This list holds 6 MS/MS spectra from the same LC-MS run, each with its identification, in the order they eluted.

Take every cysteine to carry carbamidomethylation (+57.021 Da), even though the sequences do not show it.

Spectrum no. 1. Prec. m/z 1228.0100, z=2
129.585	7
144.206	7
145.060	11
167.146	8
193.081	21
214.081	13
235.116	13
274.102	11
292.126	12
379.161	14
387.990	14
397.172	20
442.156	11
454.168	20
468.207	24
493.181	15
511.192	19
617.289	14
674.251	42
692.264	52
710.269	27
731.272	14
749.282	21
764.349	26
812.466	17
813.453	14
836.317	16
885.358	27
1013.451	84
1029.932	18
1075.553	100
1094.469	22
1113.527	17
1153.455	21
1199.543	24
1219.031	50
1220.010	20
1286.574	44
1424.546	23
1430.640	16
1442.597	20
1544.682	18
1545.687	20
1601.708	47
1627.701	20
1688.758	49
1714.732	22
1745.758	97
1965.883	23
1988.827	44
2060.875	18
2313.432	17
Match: GGSSSGGGYGSGGGGSSSVKGSSGEAFGSS, 0.90
Annotation:
129.585	7	?
144.206	7	?
145.060	11	int. GS
167.146	8	?
193.081	21	y_2
214.081	13	?
235.116	13	?
274.102	11	int. SGE
292.126	12	?
379.161	14	y_4-H2O
387.990	14	?
397.172	20	y_4
442.156	11	?
454.168	20	?
468.207	24	y_5
493.181	15	?
511.192	19	?
617.289	14	?
674.251	42	?
692.264	52	b_9-H2O
710.269	27	b_9
731.272	14	?
749.282	21	b_10-H2O
764.349	26	?
812.466	17	?
813.453	14	?
836.317	16	b_11-H2O
885.358	27	y_10
1013.451	84	y_11
1029.932	18	b_26++
1075.553	100	?
1094.469	22	b_27-H2O++
1113.527	17	?
1153.455	21	?
1199.543	24	y_13
1219.031	50	p-H2O++
1220.010	20	?
1286.574	44	y_14
1424.546	23	b_19-H2O
1430.640	16	y_16
1442.597	20	b_19
1544.682	18	y_18
1545.687	20	y_18 isotope
1601.708	47	y_19
1627.701	20	b_21
1688.758	49	y_20
1714.732	22	b_22
1745.758	97	y_21
1965.883	23	?
1988.827	44	?
2060.875	18	?
2313.432	17	?

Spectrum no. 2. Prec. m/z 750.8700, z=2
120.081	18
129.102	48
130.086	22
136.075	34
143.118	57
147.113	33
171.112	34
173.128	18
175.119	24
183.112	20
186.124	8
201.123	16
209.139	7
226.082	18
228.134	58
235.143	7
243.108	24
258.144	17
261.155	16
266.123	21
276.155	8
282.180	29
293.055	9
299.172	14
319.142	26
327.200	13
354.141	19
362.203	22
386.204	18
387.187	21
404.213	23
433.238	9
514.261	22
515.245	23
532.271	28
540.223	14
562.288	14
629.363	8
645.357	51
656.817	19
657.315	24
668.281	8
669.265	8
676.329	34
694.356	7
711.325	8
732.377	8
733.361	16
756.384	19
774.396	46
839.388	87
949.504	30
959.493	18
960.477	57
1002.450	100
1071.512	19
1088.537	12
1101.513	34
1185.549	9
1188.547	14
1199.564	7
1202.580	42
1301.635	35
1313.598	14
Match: (+43.01)-RISVYYNEATGGK, 0.99
Annotation:
120.081	18	?
129.102	48	y_1-H2O
130.086	22	y_1-NH3
136.075	34	Imm-Y
143.118	57	?
147.113	33	y_1
171.112	34	?
173.128	18	?
175.119	24	?
183.112	20	?
186.124	8	y_2-H2O
201.123	16	?
209.139	7	?
226.082	18	?
228.134	58	?
235.143	7	?
243.108	24	?
258.144	17	?
261.155	16	y_3
266.123	21	?
276.155	8	?
282.180	29	?
293.055	9	?
299.172	14	?
319.142	26	?
327.200	13	?
354.141	19	?
362.203	22	y_4
386.204	18	?
387.187	21	?
404.213	23	b_6-H2O++
433.238	9	y_5
514.261	22	?
515.245	23	?
532.271	28	?
540.223	14	?
562.288	14	y_6
629.363	8	?
645.357	51	?
656.817	19	?
657.315	24	?
668.281	8	?
669.265	8	?
676.329	34	y_7
694.356	7	?
711.325	8	?
732.377	8	?
733.361	16	?
756.384	19	?
774.396	46	?
839.388	87	y_8
949.504	30	?
959.493	18	?
960.477	57	?
1002.450	100	y_9
1071.512	19	?
1088.537	12	?
1101.513	34	y_10
1185.549	9	?
1188.547	14	y_11
1199.564	7	?
1202.580	42	?
1301.635	35	y_12
1313.598	14	?

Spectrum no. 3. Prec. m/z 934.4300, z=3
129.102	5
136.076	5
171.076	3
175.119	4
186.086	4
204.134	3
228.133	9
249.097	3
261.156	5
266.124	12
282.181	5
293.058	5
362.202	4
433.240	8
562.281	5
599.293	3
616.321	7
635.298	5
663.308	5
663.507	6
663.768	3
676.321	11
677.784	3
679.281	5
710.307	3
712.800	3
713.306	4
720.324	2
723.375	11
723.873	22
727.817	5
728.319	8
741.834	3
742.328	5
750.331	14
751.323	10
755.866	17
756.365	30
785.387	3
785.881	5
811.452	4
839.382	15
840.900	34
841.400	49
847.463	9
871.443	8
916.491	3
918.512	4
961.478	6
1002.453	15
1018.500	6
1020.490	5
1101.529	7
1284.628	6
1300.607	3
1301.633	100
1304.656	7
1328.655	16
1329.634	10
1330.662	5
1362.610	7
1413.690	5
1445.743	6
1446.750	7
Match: (+42.01)-GTYHGDSDLQLDRISVYYNEATGGK, 0.90
Annotation:
129.102	5	y_1-H2O
136.076	5	Imm-Y
171.076	3	?
175.119	4	?
186.086	4	?
204.134	3	y_2
228.133	9	?
249.097	3	?
261.156	5	y_3
266.124	12	?
282.181	5	?
293.058	5	?
362.202	4	y_4
433.240	8	y_5
562.281	5	y_6
599.293	3	?
616.321	7	?
635.298	5	?
663.308	5	?
663.507	6	?
663.768	3	?
676.321	11	y_7
677.784	3	?
679.281	5	?
710.307	3	?
712.800	3	?
713.306	4	?
720.324	2	?
723.375	11	?
723.873	22	?
727.817	5	?
728.319	8	?
741.834	3	b_13-H2O++
742.328	5	b_13-NH3++
750.331	14	?
751.323	10	?
755.866	17	?
756.365	30	?
785.387	3	?
785.881	5	?
811.452	4	?
839.382	15	y_8
840.900	34	?
841.400	49	?
847.463	9	?
871.443	8	?
916.491	3	?
918.512	4	?
961.478	6	?
1002.453	15	y_9
1018.500	6	?
1020.490	5	?
1101.529	7	y_10
1284.628	6	?
1300.607	3	?
1301.633	100	y_12
1304.656	7	?
1328.655	16	?
1329.634	10	?
1330.662	5	?
1362.610	7	?
1413.690	5	?
1445.743	6	?
1446.750	7	?

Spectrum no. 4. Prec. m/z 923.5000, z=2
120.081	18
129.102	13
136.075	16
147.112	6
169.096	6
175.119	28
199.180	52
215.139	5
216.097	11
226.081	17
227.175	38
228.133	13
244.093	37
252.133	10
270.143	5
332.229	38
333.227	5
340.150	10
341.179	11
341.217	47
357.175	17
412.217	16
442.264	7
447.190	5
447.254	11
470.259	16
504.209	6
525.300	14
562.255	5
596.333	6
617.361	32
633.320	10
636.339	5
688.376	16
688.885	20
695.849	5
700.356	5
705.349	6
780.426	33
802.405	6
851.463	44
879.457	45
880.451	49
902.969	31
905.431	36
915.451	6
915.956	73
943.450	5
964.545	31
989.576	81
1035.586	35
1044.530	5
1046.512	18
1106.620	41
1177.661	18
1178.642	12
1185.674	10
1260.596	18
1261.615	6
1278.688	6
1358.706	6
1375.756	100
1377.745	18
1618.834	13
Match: IINEPTAAAIAYGLDKKG isolated at M+1, 0.90
Annotation:
120.081	18	?
129.102	13	?
136.075	16	Imm-Y
147.112	6	?
169.096	6	?
175.119	28	?
199.180	52	a_2
215.139	5	?
216.097	11	int. NE-CO
226.081	17	int. NE-H2O
227.175	38	b_2
228.133	13	int. IN
244.093	37	int. NE
252.133	10	int. PTA-H2O
270.143	5	int. PTA
332.229	38	y_3
333.227	5	?
340.150	10	?
341.179	11	int. PTAA
341.217	47	b_3
357.175	17	int. INE
412.217	16	int. PTAAA
442.264	7	a_4
447.190	5	?
447.254	11	y_4
470.259	16	b_4
504.209	6	?
525.300	14	int. PTAAAI
562.255	5	?
596.333	6	?
617.361	32	y_6
633.320	10	?
636.339	5	?
688.376	16	y_14++
688.885	20	?
695.849	5	?
700.356	5	?
705.349	6	?
780.426	33	y_7
802.405	6	?
851.463	44	y_8
879.457	45	?
880.451	49	?
902.969	31	?
905.431	36	?
915.451	6	?
915.956	73	?
943.450	5	?
964.545	31	y_9
989.576	81	?
1035.586	35	y_10
1044.530	5	?
1046.512	18	?
1106.620	41	y_11
1177.661	18	y_12
1178.642	12	?
1185.674	10	?
1260.596	18	?
1261.615	6	?
1278.688	6	y_13
1358.706	6	y_14-NH3
1375.756	100	y_14
1377.745	18	?
1618.834	13	y_16

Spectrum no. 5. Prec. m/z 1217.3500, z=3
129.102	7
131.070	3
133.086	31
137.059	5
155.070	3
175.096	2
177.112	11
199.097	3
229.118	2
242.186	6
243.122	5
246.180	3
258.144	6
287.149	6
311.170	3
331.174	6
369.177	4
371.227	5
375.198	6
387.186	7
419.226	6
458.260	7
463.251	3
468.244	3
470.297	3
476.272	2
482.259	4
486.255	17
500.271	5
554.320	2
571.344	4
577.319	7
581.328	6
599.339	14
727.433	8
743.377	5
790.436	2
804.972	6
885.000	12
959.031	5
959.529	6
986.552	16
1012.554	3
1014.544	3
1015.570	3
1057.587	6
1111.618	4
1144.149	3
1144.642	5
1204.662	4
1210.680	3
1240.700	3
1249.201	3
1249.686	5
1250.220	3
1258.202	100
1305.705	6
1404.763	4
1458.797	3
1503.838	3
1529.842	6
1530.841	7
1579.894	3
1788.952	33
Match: KIGGIGTVPVGRVETGVLKPGMVVTFAPVNVTTEVK, 0.90
Annotation:
129.102	7	y_1-H2O
131.070	3	?
133.086	31	?
137.059	5	?
155.070	3	?
175.096	2	?
177.112	11	?
199.097	3	?
229.118	2	int. VE
242.186	6	b_2
243.122	5	?
246.180	3	y_2
258.144	6	int. GTV
287.149	6	?
311.170	3	int. PVN
331.174	6	?
369.177	4	?
371.227	5	int. IGTV
375.198	6	?
387.186	7	int. VETG
419.226	6	int. VTFA
458.260	7	y_4-H2O
463.251	3	?
468.244	3	?
470.297	3	?
476.272	2	y_4
482.259	4	?
486.255	17	?
500.271	5	?
554.320	2	?
571.344	4	?
577.319	7	y_5
581.328	6	?
599.339	14	?
727.433	8	?
743.377	5	?
790.436	2	y_7
804.972	6	?
885.000	12	?
959.031	5	y_18++
959.529	6	y_18++ isotope
986.552	16	y_9
1012.554	3	?
1014.544	3	?
1015.570	3	y_19++
1057.587	6	y_10
1111.618	4	?
1144.149	3	y_22++
1144.642	5	y_22++ isotope
1204.662	4	y_11
1210.680	3	?
1240.700	3	?
1249.201	3	y_24-H2O++
1249.686	5	y_24-NH3++
1250.220	3	?
1258.202	100	y_24++
1305.705	6	y_12
1404.763	4	y_13
1458.797	3	?
1503.838	3	y_14
1529.842	6	?
1530.841	7	?
1579.894	3	?
1788.952	33	y_17

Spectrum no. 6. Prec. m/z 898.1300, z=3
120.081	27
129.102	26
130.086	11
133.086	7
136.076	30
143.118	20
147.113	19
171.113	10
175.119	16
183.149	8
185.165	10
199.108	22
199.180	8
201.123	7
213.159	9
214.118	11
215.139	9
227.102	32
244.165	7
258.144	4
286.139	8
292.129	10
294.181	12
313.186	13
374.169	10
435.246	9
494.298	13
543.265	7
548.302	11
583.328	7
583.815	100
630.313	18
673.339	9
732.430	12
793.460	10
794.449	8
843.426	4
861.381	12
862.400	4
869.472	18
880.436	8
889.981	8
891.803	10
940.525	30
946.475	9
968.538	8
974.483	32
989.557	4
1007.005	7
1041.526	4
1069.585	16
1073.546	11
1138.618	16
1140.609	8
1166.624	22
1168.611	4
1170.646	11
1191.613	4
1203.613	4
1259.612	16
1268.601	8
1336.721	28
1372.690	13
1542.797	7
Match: EKKDEEKEDPKGIPEFWLTVFK, 0.90
Annotation:
120.081	27	Imm-F
129.102	26	y_1-H2O
130.086	11	y_1-NH3
133.086	7	?
136.076	30	?
143.118	20	?
147.113	19	y_1
171.113	10	?
175.119	16	?
183.149	8	?
185.165	10	?
199.108	22	?
199.180	8	?
201.123	7	?
213.159	9	?
214.118	11	?
215.139	9	?
227.102	32	?
244.165	7	?
258.144	4	b_2
286.139	8	?
292.129	10	?
294.181	12	y_2
313.186	13	?
374.169	10	int. PEF
435.246	9	?
494.298	13	y_4
543.265	7	?
548.302	11	?
583.328	7	?
583.815	100	y_9++
630.313	18	b_5
673.339	9	?
732.430	12	?
793.460	10	y_6
794.449	8	?
843.426	4	?
861.381	12	?
862.400	4	?
869.472	18	?
880.436	8	?
889.981	8	?
891.803	10	?
940.525	30	y_7
946.475	9	?
968.538	8	?
974.483	32	?
989.557	4	?
1007.005	7	?
1041.526	4	?
1069.585	16	?
1073.546	11	?
1138.618	16	?
1140.609	8	?
1166.624	22	y_9
1168.611	4	?
1170.646	11	?
1191.613	4	?
1203.613	4	?
1259.612	16	?
1268.601	8	?
1336.721	28	y_11
1372.690	13	?
1542.797	7	?

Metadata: Taxonomy: Homo sapiens. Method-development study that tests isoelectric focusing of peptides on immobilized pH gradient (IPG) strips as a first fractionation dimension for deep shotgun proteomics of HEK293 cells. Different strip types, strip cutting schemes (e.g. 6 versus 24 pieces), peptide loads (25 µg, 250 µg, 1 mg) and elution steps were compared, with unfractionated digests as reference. Experimental condition: run type: fraction series; strain: HEK293; material: cells; dose: 250 µg peptide; fraction: 05. The data were collected using HCD fragmentation.